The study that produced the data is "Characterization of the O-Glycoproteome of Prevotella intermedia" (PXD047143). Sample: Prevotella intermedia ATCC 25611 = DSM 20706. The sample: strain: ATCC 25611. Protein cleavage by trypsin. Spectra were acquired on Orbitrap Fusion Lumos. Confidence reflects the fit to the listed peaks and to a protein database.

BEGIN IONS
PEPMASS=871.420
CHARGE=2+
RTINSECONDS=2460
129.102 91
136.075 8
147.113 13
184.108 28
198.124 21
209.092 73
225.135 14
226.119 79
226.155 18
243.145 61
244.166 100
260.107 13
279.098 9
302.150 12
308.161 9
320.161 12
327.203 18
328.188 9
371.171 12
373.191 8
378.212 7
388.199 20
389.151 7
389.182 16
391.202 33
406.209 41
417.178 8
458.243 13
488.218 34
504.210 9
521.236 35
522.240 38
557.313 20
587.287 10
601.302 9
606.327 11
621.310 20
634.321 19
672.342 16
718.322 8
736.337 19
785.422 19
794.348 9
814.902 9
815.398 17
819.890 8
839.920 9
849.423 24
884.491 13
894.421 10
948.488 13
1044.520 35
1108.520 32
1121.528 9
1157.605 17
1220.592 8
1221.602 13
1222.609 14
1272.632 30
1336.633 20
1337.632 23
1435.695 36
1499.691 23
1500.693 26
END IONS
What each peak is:
y1-H2O 129.102
Imm-Y 136.075
y1 147.113
b2-H2O 225.135
b2-NH3 226.119
y2-H2O 226.155
b2 243.145
y2 244.166
internal-C[+57.0215]V 260.107
internal-YD 279.098
y3-CH4SO 327.203
internal-VLD 328.188
y3-H2O 373.191
a3 378.212
b3-H2O 388.199
internal-DIC[+57.0215] 389.151
b3-NH3 389.182
y3 391.202
b3 406.209
y4-CH4SO 458.243
internal-DIC[+57.0215]V 488.218
b4-NH3 504.210
b4 521.236
y4 522.240
y5-CH4SO 557.313
a5 606.327
y5 621.310
b5 634.321
y6-CH4SO 672.342
y6-H2O 718.322
y6 736.337
y7-CH4SO 785.422
b6 794.348
y7 849.423
y8-CH4SO 884.491
y8 948.488
y9-CH4SO 1044.520
y9 1108.520
b9 1121.528
y10-CH4SO 1157.605
b10 1220.592
y10 1221.602
y10 iso1 1222.609
y11-CH4SO 1272.632
y11 1336.633
y11 iso1 1337.632
y12-CH4SO 1435.695
y12 1499.691
y12 iso1 1500.693
ID: NKYDIC[+57.0215]VLDVMM[+15.9949]PK - 99%
Modified residues: carbamidomethylation on C6 and oxidation on M12; Monoisotopic mass: 1740.8249 Da; Share of listed intensity explained: 83%; Bond coverage: 12 of 13; Neutral mass: 1740.825 Da; Stretches of unproven order: N1-K2